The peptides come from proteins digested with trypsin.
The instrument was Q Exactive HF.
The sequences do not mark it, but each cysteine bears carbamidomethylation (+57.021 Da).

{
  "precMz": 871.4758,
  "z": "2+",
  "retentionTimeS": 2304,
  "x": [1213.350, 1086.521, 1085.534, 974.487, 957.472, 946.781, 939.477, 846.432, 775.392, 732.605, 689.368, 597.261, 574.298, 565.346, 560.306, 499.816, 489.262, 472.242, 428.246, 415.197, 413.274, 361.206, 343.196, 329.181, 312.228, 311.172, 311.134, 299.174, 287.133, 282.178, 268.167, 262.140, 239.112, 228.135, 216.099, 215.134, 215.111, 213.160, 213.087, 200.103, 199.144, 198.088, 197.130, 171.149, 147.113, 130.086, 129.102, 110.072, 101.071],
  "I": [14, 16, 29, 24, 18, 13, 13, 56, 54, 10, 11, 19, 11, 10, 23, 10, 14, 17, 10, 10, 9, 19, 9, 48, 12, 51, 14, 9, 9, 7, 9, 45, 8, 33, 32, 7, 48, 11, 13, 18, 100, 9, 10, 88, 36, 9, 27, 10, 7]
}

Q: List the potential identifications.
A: VVLNTLQQASQAQVDK [high, 99%]

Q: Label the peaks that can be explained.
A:
199.144: b2
171.149: a2
846.432: y8
775.392: y7
311.172: int LNT-H2O
329.181: int LNT
262.140: y2
147.113: y1
228.135: int LN
216.099: int NT
1085.534: y10-NH3
129.102: y1-H2O
974.487: y9
560.306: y5
361.206: y3
957.472: y9-NH3
200.103: int QA
472.242: y4-NH3
489.262: y4
312.228: b3
213.160: int VL
428.246: int VLNT
130.086: y1-NH3
198.088: int NT-H2O
287.133: int QAS
343.196: y3-H2O
101.071: Imm-Q

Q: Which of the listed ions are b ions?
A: b2 and b3.

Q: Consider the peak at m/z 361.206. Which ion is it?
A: The peak at m/z 361.206 is the ion y3, which here means the last 3 residues (VDK), charge 1+.

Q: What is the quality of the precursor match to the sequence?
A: Error in ppm: 0.0 (calculated m/z 871.4758).

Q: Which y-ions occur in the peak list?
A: y1, y2, y3, y4, y5, y7, y8 and y9.